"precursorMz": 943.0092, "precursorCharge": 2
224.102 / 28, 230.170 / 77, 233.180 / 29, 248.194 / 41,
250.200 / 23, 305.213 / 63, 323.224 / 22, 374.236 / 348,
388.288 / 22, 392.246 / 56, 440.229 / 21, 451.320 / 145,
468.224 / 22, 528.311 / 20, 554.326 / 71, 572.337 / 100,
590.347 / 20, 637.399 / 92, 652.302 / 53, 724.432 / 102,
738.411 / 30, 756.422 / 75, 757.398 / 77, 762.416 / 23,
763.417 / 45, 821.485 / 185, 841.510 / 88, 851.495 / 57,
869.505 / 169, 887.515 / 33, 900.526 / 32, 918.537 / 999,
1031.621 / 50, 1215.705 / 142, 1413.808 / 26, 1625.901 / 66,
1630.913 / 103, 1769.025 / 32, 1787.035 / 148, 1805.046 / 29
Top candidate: (tmtpro)-S(ph)PTPSLPPSWK(tmtpro)
Confidence: probable, 90%
Competing matches: (tmtpro)-SPT(ph)PSLPPSWK(tmtpro) [outside chance, 5%]
The fragments leave the site open.
PTMs: a TMTpro tag on the N-terminus, phosphorylation on S1 and a TMTpro tag on K11; Formula: C72[13C]14H136N15[15N]4O25P; Share of listed intensity explained: 60%; Bond coverage: 8 of 10; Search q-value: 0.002; Cleavage: one end was not made by the enzyme
Peak labels, taking the likeliest candidate: 451.32 y1; 637.40 y2; 724.43 y3; 821.49 y4; 918.54 y5; 1031.62 y6; 1215.71 y8; 1413.81 y10; 900.53 y5-H2O; 572.34 b3-H3PO4; 652.30 b3-H2O; 756.42 b5-H3PO4; 869.51 b6-H3PO4; 468.22 int PPSW; 305.21 whole tag

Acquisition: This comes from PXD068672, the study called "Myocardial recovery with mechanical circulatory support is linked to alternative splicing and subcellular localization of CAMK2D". Sample from Homo sapiens. The sample: material: left ventricular myocardium. The peptides come from proteins digested with trypsin. Mass spectrometer used: Q Exactive HF-X. The peak lists were processed by MaxQuant, which moves fragments of known charge to their 1+ m/z.